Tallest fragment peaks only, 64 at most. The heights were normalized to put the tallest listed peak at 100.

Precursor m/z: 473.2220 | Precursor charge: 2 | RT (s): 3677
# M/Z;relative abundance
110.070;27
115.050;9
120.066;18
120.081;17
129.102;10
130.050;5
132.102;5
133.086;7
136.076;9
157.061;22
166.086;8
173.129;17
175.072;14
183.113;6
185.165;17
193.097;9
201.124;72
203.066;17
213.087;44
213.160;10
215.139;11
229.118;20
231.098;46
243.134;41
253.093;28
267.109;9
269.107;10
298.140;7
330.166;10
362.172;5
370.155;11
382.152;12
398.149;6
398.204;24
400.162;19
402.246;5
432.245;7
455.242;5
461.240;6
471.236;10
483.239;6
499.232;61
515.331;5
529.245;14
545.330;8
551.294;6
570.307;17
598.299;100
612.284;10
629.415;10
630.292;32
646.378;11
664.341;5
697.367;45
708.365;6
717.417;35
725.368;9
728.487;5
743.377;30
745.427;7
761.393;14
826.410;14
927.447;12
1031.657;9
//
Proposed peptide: SDLTMHEL 99%
Modified residues: none
Molecular formula: C39H64N10O15S
Calculated monoisotopic mass: 944.4273 Da
Precursor error: +2.2 ppm
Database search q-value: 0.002
Labelled peaks: immonium H (110.070), y1 (132.102), a2 (175.072), b2 (203.066), y2-H2O (243.134), b3-H2O (298.140), internal DLT (330.166), internal TMH (370.155), internal MHE (398.149), y3 (398.204), internal LTMH (483.239), y4 (529.245), y5-H2O (612.284), y5 (630.292), y6-H2O (725.368), y6 (743.377)

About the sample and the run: Sample: Homo sapiens. Sample conditions: material: primary tumor tissue (colon); clinical group: colorectal adenocarcinoma; extract: HLA class I peptides (W6/32 immunoprecipitation). The peptides were measured without protease digestion. What were the spectra measured on? Orbitrap Ascend.